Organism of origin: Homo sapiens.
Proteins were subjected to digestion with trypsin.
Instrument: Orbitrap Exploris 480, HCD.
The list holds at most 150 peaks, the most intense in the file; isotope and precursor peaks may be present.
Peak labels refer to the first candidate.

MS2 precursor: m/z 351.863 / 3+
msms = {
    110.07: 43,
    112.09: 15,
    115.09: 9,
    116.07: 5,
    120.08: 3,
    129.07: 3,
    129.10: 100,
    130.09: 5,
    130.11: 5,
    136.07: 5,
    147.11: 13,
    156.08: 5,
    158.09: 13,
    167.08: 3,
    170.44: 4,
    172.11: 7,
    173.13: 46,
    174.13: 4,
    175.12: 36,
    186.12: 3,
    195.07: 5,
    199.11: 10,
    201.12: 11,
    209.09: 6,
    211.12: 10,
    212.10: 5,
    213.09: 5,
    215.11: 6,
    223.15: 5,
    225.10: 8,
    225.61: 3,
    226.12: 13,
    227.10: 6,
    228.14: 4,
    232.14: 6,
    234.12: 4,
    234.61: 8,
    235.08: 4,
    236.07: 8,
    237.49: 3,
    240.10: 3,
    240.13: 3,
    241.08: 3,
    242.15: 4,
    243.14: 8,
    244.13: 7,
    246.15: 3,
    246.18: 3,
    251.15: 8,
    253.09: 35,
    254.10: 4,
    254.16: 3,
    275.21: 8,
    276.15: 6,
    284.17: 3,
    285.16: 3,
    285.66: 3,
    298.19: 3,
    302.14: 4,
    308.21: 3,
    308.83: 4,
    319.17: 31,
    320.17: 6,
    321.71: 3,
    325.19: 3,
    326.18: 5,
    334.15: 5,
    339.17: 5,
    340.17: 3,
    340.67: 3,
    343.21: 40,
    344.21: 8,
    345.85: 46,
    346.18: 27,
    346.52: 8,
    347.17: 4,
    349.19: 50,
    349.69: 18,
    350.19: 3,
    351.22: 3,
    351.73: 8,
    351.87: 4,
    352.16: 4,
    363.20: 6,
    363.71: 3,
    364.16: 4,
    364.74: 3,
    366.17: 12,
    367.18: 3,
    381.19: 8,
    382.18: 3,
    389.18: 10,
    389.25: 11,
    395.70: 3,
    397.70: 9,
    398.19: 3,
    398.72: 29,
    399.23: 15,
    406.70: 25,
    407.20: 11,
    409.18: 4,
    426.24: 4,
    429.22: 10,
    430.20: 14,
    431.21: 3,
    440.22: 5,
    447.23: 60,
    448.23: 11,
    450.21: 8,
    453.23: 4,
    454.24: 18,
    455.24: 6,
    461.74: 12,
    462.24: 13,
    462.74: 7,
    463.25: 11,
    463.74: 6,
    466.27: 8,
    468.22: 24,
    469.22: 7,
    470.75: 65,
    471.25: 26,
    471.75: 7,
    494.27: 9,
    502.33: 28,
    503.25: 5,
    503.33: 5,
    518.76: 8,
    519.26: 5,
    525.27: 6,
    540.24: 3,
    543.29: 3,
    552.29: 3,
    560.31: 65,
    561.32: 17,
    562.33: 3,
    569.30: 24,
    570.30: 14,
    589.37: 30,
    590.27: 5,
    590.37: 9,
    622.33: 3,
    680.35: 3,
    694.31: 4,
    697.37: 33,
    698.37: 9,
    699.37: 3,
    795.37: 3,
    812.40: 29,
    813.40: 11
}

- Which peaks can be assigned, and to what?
  y(5) at 560.31; y(8)++ at 470.75; y(4) at 447.23; y(6)++ at 349.19; H immonium at 110.07; y(1) at 175.12; y(6) at 697.37; y(3) at 319.17; y(7) at 812.40; y(8)++ isotope at 471.25; y(7)++ at 406.70; y(6)++ isotope at 349.69; y(5) isotope at 561.32; R-NH3 immonium at 112.09; y(4)-NH3 at 430.20; y(8)-NH3++ at 462.24; y(1)-NH3 at 158.09; y(8)-H2O++ at 461.74; internal-DHL at 366.17; y(7)++ isotope at 407.20; y(7) isotope at 813.40; y(4) isotope at 448.23; y(4)-H2O at 429.22; b(4) at 494.27; y(7)-H2O++ at 397.70; y(6) isotope at 698.37; internal-KDH at 381.19; a(4) at 466.27; y(8)++ 2nd isotope at 471.75; y(8)-NH3++ isotope at 462.74; y(2)-NH3 at 215.11; y(2) at 232.14; p+++ at 351.87; y(3)-NH3 at 302.14; y(6)++ 2nd isotope at 350.19; y(5) 2nd isotope at 562.33; y(6)-NH3 at 680.35; y(5)-NH3 at 543.29; y(7)-NH3 at 795.37; y(7)-NH3++ at 398.19; internal-DHL isotope at 367.18

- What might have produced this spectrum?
  1) IKDHLQSGR	0.99